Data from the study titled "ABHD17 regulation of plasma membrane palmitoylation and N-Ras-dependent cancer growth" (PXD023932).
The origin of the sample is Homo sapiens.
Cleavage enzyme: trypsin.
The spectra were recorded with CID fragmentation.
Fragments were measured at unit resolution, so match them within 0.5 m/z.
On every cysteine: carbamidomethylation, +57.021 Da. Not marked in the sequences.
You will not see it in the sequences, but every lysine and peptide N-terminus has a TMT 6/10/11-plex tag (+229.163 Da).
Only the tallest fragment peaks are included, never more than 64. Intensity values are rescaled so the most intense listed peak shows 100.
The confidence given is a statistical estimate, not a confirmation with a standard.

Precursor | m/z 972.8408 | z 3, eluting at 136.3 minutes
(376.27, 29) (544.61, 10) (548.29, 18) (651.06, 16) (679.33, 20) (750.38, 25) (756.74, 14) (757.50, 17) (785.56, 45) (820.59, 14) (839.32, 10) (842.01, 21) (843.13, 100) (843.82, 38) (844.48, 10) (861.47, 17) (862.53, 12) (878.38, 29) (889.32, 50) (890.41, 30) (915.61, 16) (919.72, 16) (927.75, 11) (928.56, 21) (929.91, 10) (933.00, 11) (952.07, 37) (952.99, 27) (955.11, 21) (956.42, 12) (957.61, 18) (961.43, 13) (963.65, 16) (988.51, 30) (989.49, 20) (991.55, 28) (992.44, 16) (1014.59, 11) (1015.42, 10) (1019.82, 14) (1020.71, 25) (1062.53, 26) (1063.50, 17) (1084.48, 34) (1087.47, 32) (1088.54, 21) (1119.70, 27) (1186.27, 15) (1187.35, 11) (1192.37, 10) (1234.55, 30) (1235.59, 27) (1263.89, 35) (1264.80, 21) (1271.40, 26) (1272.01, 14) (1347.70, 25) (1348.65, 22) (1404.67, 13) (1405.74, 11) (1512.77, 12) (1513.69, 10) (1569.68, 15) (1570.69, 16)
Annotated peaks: y1 (376.27), y3 (548.29), y4 (679.33), y5 (750.38), y6 (878.38), y7 (991.55), y8 (1062.53), y10^2 (651.06), y12 (1512.77), y12^2 (756.74), y13 (1569.68), y13^2 (785.56), y14^2 (842.01), y15^2 (915.61), y17^2 (1014.59), y22^2 (1263.89), y22^3 (843.13), b6 (889.32), b7 (988.51), b8 (1087.47), b9 (1234.55), b10 (1347.70), b11 (1404.67), b16^2 (963.65), b18^2 (1084.48), b19^2 (1119.70), b22^2 (1271.40), y6-NH3 or a6 (861.47), b6 isotope (890.41), b7 isotope (989.49), y7 isotope (992.44), y8 isotope (1063.50), b8 isotope (1088.54), b9 isotope (1235.59), b10 isotope (1348.65), b11 isotope (1405.74), y12 isotope (1513.69), y13 isotope (1570.69)
Candidates, best first:
- CLAAEDVVFIGPDTHAIQAMGDK	0.99
Molecular formula: C122[13C]8H208N30[15N]2O39S2 | Monoisotopic mass: 2915.4927 Da | Bond coverage: 15 of 22 | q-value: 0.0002 | Residues the ladder does not order: L2-D6, P12-D13, T14-H15, G21-D22